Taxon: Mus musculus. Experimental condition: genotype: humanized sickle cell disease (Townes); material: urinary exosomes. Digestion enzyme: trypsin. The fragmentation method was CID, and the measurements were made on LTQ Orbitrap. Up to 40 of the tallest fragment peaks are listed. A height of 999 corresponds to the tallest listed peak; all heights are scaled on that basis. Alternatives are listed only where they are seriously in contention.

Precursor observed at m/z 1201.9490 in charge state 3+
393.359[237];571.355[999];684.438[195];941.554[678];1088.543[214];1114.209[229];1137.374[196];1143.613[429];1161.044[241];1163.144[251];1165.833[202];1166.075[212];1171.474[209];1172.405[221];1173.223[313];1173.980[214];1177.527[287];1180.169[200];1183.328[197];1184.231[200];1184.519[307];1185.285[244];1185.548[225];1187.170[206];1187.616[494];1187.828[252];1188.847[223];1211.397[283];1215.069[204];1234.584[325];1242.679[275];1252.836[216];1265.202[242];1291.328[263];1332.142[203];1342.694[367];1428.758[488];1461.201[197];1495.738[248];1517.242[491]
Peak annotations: no assignments
Candidate: no confident match